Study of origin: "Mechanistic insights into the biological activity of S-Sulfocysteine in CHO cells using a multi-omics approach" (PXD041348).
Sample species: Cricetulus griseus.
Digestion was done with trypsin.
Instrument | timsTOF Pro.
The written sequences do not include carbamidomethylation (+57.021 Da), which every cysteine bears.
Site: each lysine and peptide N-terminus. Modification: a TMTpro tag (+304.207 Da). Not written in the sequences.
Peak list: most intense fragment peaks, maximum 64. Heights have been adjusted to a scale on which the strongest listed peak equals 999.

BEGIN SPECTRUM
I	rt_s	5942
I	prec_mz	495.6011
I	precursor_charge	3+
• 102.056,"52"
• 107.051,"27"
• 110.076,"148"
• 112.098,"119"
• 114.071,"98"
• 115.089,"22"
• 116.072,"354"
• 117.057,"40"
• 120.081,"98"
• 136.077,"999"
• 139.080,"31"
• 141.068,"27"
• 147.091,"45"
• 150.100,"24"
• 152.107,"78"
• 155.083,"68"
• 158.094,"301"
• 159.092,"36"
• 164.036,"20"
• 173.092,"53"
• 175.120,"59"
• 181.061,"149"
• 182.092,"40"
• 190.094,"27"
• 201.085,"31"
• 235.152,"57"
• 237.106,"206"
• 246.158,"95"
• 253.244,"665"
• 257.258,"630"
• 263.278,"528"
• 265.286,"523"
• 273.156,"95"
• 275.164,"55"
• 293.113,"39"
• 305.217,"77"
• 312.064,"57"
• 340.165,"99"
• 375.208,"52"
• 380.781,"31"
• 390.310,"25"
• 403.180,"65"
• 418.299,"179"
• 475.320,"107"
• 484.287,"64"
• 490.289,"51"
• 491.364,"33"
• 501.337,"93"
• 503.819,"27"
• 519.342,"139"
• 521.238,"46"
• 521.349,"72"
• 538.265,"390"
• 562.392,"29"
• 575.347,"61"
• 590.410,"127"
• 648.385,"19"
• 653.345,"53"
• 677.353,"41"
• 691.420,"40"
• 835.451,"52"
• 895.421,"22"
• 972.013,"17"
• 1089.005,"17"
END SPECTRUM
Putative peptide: LTAEDLYEAR, 99%
Modified residues: only the fixed ones | Theoretical neutral mass: 1483.7843 Da | Intensity explained: 30% | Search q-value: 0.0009 | Precursor neutral mass: 1483.781 Da | Order not fixed by the main ion series: T2-A3, E4-L6, Y7-E8
Assigned peaks:
102.056  immonium E
136.077  immonium Y
158.094  y1-NH3
175.120  y1
246.158  y2
305.217  whole tag
390.310  a1
418.299  b1
501.337  b2-H2O
521.238  y4-NH3
538.265  y4
562.392  a3
895.421  y7